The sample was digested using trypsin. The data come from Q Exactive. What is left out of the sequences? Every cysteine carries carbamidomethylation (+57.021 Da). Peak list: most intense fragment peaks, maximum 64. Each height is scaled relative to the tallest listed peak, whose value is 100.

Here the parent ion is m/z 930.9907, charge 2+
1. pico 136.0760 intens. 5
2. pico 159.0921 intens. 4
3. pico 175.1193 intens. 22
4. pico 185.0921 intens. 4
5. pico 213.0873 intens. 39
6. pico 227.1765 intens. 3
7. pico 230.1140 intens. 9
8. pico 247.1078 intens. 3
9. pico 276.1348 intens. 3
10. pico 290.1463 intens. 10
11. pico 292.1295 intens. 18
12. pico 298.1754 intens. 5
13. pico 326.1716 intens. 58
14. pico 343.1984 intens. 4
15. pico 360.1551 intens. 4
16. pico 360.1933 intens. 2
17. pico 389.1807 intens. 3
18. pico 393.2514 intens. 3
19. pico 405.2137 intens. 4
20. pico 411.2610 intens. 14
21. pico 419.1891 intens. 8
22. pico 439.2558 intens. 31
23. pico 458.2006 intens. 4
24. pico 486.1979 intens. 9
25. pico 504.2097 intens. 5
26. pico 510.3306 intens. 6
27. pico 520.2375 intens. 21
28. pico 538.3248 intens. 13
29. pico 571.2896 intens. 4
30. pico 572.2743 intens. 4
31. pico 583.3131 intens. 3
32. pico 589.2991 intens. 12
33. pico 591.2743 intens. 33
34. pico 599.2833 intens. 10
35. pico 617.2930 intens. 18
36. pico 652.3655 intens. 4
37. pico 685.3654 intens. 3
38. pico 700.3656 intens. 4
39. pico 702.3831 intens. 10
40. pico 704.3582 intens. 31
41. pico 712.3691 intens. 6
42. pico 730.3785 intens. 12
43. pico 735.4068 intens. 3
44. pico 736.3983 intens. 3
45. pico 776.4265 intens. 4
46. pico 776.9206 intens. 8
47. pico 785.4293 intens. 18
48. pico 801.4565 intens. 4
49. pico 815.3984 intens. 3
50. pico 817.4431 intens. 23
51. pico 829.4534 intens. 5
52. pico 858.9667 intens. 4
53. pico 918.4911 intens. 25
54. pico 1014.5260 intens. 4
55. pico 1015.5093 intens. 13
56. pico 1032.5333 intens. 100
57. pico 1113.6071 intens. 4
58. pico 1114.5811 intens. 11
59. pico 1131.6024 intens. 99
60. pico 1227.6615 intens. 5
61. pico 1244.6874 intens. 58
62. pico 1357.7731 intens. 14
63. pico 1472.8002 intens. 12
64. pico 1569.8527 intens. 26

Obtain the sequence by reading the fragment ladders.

The precursor ion at m/z 930.9907 carries charge 2+, so its neutral mass is 1859.967 Da.

Reading from the C-terminal end, the y series starts at water plus a proton (19.018):
y1 175.1193: +156.1015 = R
y2 290.1463: +115.0270 = D
y3 419.1891: +129.0428 = E
y4 520.2375: +101.0484 = T
y5 591.2743: +71.0368 = A
y6 704.3582: +113.0839 = L/I
y7 817.4431: +113.0849 = L/I
y8 918.4911: +101.0480 = T
y9 1032.5333: +114.0422 = N
y10 1131.6024: +99.0691 = V
y11 1244.6874: +113.0850 = L/I
y12 1357.7731: +113.0857 = L/I
y13 1472.8002: +115.0271 = D
y14 1569.8527: +97.0525 = P
Subtract the last y ion from the whole peptide (MH+): 291.12 = a mass that would fit Q + Y

Start at 1.007 (a proton) and follow the b series from the N-terminus:
b? 292.1295: +291.1222 = a mass that would fit Q + Y
b? 389.1807: +97.0512 = P
b? 504.2097: +115.0290 = D
b? 617.2930: +113.0833 = L/I
b? 730.3785: +113.0855 = L/I
b? 829.4534: +99.0749 = V

Together the steps give [291.1222 Da]PDLLVNTLLATEDR, with each open stretch written as its mass. L stands for leucine or isoleucine, which have the same mass.

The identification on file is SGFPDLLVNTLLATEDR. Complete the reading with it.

Gap 291.1222 -> SGF (291.122)
Peptide mass: 1859.963 Da (calculated).

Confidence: high, 99%
Peak identities: 1032.5333 -> y9, 1131.6024 -> y10, 326.1716 -> int(PDL), 1244.6874 -> y11, 213.0873 -> int(PD), 591.2743 -> y5, 439.2558 -> int(PDLL), 704.3582 -> y6, 1569.8527 -> y14, 918.4911 -> y8, 817.4431 -> y7, 175.1193 -> y1, 520.2375 -> y4, 617.2930 -> b6, 292.1295 -> b3, 785.4293 -> y14^2+, 1357.7731 -> y12, 538.3248 -> int(PDLLV), 1015.5093 -> y9-17, 589.2991 -> a6, 730.3785 -> b7, 1472.8002 -> y13, 1114.5811 -> y10-17, 290.1463 -> y2, 702.3831 -> a7, 599.2833 -> b6-18, 486.1979 -> b5-18, 776.9206 -> y14-17^2+, 419.1891 -> y3, 712.3691 -> b7-18, 1227.6615 -> y11-17, 504.2097 -> b5, 829.4534 -> b8, 1014.5260 -> y9-18, 776.4265 -> y14-18^2+, 185.0921 -> int(PD-28), 801.4565 -> a8, 360.1551 -> int(FPD), 858.9667 -> y15^2+, 652.3655 -> int(PDLLVN), 227.1765 -> int(LL), 389.1807 -> b4